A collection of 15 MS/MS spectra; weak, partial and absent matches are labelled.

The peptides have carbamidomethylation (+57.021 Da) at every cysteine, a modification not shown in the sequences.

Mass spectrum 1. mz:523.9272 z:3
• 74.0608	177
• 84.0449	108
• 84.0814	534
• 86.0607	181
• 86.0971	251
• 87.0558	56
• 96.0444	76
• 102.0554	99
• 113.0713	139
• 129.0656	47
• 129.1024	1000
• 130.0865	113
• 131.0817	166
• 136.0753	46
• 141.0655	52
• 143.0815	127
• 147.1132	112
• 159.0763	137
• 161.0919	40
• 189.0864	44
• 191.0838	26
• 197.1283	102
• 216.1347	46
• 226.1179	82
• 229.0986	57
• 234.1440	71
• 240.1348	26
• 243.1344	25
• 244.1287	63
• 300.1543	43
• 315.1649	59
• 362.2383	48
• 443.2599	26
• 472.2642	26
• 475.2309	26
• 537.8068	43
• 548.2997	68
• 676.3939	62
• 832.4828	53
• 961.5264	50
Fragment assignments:
- 147.1132: y1
- 74.0608: y1++
- 234.1440: y2
- 362.2383: y3
- 548.2997: y5
- 676.3939: y6
- 832.4828: y8
- 961.5264: y9
- 537.8068: y10++
- 129.1024: y1-H2O
- 130.0865: y1-NH3
- 216.1347: y2-H2O
- 472.2642: y9-H2O++
- 87.0558: a1
- 300.1543: internal LEG
- 315.1649: internal KAD
- 443.2599: internal KADK
- 84.0449: imm. E-H2O
- 84.0814: imm. K-NH3
- 86.0971: imm. L/I
- 102.0554: imm. E
Assignment: NGS(ph)GVLEGVKADKSK as its M+1 isotope, uncertain; or N(deam)GS(ph)GVLEGVKADKSK, uncertain
A deamidated peptide is hard to tell from a heavier isotope of the unmodified one.
Protein match: Outer surface protein A (ospA, Q09087) | Precursor neutral mass: 1568.760 Da (M+1 peak)

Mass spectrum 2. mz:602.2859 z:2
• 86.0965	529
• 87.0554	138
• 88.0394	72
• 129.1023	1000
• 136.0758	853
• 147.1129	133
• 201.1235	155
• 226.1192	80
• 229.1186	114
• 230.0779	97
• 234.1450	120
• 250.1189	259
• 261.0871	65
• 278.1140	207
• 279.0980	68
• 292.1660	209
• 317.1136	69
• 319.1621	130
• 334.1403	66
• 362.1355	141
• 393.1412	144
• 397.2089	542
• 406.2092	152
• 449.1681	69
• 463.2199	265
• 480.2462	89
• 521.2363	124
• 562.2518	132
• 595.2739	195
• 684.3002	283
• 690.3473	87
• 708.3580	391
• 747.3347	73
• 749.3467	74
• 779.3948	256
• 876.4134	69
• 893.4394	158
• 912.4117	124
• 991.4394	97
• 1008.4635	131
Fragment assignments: no assignments
Assignment: no confident match
Precursor neutral mass: 1202.557 Da

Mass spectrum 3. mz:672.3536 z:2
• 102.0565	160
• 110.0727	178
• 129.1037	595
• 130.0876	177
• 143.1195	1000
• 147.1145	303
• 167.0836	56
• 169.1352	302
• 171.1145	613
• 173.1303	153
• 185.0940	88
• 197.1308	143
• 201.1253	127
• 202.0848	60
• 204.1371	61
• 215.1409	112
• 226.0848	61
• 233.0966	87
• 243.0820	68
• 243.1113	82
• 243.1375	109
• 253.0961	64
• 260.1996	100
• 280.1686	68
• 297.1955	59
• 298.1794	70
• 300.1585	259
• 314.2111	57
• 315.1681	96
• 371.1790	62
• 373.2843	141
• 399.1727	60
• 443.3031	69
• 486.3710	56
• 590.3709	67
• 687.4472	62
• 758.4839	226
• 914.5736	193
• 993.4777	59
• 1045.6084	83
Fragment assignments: no assignments
Assignment: no reliable match
Precursor neutral mass: 1342.693 Da

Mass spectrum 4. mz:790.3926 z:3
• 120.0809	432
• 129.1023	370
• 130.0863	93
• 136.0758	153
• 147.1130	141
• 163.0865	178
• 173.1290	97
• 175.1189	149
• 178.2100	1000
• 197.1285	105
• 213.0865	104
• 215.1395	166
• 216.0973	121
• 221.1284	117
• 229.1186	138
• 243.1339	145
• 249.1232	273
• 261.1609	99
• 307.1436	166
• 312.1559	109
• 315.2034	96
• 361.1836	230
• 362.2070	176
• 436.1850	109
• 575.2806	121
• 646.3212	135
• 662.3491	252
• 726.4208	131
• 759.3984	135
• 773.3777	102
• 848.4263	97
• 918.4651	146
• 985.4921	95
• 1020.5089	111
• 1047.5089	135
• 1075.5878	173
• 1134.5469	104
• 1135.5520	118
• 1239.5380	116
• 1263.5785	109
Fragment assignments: no assignments
Assignment: no peptide assigned
Precursor neutral mass: 2368.156 Da

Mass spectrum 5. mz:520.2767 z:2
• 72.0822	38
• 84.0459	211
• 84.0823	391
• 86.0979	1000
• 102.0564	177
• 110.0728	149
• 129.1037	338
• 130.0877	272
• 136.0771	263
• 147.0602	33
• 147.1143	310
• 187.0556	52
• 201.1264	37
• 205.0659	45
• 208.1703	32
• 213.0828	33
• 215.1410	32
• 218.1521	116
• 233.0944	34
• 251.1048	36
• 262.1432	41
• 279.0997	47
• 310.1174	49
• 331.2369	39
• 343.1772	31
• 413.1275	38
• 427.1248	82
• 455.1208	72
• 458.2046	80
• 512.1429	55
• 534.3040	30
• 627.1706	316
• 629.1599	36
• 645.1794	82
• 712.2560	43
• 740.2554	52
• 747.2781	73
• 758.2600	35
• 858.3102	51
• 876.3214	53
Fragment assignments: no assignments
Assignment: unknown
Precursor neutral mass: 1038.539 Da

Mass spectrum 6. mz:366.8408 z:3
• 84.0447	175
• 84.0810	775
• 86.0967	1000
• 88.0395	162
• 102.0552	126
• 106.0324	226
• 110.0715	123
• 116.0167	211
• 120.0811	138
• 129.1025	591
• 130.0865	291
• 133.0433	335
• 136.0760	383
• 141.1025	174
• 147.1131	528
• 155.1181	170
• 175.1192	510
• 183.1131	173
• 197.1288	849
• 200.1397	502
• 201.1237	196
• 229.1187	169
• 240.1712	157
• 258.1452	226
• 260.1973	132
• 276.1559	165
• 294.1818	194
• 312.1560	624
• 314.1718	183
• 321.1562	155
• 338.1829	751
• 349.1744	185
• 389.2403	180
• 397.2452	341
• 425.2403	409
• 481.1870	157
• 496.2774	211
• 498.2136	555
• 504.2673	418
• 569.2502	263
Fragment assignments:
- 147.1131: y1
- 260.1973: y2
- 504.2673: y4
- 498.2136: b4
- 129.1025: y1-H2O
- 130.0865: y1-NH3
- 481.1870: b4-NH3
- 84.0447: imm. E-H2O
- 84.0810: imm. K-NH3
- 86.0967: imm. L/I
- 88.0395: imm. D
- 102.0552: imm. E
Assignment: KTST(ph)PEDLK, favoured; or KT(ph)STPEDLK, outside chance; or KTS(ph)TPEDLK, outside chance
The doubt is over which residue is modified.
Precursor neutral mass: 1097.501 Da

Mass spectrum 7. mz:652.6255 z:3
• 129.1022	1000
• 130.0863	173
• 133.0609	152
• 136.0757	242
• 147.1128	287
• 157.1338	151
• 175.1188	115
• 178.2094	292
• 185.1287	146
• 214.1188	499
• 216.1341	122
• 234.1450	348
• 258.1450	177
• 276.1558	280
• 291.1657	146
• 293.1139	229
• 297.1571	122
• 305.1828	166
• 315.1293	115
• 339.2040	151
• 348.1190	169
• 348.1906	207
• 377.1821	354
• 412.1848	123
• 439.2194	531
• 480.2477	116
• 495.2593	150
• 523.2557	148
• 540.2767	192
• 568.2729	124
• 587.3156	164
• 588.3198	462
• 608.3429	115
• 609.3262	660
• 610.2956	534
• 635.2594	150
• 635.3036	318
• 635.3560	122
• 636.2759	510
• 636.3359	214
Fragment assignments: no assignments
Assignment: no peptide assigned
Precursor neutral mass: 1954.855 Da

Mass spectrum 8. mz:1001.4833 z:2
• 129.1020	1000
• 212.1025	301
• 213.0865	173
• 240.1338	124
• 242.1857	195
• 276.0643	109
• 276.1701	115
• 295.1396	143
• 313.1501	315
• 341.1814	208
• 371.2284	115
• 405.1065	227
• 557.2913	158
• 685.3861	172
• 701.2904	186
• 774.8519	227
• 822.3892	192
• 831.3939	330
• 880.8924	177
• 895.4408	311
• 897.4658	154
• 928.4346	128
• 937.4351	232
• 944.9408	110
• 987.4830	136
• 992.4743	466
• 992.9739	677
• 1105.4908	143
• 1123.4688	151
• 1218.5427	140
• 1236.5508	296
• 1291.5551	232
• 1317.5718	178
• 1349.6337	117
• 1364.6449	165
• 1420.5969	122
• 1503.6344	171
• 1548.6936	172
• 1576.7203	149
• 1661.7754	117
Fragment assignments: no assignments
Assignment: unidentified
Precursor neutral mass: 2000.952 Da

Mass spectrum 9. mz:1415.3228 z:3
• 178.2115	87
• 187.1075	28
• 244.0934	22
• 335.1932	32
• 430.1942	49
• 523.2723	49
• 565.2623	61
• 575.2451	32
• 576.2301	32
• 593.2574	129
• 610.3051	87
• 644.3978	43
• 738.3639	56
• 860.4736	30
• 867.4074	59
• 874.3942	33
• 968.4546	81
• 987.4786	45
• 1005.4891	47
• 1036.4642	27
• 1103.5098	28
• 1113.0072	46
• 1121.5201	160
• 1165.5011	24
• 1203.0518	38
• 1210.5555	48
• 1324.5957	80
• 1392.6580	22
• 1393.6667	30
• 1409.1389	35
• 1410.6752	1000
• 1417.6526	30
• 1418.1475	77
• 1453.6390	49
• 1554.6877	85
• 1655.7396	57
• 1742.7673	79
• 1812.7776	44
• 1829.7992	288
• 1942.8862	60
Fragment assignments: no assignments
Assignment: no confident match
Precursor neutral mass: 4242.947 Da

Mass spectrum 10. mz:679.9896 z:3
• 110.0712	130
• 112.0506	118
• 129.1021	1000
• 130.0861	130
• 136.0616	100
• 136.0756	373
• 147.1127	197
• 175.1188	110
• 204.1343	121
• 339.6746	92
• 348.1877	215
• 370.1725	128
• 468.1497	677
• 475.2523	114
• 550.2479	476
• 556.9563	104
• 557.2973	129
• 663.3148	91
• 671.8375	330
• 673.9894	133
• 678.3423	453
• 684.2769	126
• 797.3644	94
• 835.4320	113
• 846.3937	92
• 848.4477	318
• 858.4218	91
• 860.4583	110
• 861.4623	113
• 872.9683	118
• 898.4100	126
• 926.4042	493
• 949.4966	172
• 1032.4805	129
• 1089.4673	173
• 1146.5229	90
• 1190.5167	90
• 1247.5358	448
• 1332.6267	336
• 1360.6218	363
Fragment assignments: no assignments
Assignment: unknown
Precursor neutral mass: 2036.947 Da

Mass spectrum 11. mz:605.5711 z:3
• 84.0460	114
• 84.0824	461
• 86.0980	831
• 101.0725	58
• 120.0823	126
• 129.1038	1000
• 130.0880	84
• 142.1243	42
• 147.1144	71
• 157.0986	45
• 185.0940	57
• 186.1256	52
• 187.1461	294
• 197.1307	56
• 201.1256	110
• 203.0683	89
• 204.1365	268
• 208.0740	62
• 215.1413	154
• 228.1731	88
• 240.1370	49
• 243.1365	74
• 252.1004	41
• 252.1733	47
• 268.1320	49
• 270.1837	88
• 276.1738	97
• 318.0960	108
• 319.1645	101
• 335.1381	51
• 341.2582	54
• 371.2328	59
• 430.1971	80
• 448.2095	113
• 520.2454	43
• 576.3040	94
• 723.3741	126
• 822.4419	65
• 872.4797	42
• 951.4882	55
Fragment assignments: no assignments
Assignment: unassigned
Precursor neutral mass: 1813.691 Da

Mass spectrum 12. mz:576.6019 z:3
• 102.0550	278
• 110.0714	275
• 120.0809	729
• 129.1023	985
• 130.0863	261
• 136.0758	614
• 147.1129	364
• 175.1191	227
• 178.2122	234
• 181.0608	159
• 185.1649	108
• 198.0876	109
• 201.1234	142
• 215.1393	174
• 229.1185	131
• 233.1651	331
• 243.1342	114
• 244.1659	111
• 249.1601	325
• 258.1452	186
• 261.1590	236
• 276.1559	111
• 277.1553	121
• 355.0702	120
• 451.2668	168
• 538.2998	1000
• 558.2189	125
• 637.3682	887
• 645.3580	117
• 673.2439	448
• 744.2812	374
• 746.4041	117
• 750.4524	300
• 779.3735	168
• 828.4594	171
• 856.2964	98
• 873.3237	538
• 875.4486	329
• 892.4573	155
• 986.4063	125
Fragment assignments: no assignments
Assignment: no reliable match
Precursor neutral mass: 1726.784 Da

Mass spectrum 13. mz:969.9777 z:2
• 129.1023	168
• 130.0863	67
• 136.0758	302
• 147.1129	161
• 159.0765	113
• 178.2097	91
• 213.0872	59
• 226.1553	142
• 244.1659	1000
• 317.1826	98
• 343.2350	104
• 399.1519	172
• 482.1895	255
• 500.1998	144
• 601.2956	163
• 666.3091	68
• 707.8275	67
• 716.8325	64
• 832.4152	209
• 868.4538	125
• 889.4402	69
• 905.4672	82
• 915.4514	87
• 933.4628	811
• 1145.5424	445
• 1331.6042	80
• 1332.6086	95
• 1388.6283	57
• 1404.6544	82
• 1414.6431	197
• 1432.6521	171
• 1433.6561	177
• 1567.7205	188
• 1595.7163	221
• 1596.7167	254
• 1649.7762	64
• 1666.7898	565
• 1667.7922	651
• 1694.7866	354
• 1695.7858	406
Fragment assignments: no assignments
Assignment: unknown
Precursor neutral mass: 1937.941 Da

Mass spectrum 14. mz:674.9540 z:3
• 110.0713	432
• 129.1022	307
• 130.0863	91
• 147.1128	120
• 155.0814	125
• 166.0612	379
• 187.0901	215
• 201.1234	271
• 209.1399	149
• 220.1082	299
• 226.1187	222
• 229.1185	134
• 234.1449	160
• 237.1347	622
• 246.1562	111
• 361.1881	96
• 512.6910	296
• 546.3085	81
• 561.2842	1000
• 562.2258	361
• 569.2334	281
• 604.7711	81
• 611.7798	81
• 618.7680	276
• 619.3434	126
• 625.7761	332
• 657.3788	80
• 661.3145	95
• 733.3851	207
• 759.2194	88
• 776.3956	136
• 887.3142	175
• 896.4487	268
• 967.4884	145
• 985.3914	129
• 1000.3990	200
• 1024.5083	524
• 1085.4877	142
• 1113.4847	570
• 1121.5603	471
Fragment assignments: no assignments
Assignment: unassigned
Precursor neutral mass: 2021.840 Da

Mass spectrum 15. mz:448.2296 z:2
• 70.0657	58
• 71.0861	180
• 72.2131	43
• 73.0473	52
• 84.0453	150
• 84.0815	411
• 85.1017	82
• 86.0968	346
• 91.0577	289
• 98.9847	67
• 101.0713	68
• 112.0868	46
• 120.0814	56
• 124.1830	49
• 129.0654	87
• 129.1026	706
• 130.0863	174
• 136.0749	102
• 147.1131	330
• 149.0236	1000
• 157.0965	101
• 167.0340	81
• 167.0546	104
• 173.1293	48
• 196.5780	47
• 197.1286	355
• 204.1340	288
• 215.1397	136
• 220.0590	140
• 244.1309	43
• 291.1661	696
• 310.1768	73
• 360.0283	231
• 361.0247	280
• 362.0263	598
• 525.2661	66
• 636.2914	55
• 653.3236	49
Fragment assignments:
- 147.1131: y1
- 204.1340: y2
- 291.1661: y3
- 197.1286: b2
- 129.1026: y1-H2O
- 130.0863: y1-NH3
- 70.0657: imm. P
- 84.0815: imm. K-NH3
- 86.0968: imm. L/I
Assignment: PVIS(ph)KSGK, probable
Explained intensity: 44% | Backbone bonds with an ion: 4 of 7 | Precursor neutral mass: 894.445 Da

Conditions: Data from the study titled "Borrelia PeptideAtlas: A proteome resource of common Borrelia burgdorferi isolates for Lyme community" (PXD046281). Species of origin: Borreliella burgdorferi. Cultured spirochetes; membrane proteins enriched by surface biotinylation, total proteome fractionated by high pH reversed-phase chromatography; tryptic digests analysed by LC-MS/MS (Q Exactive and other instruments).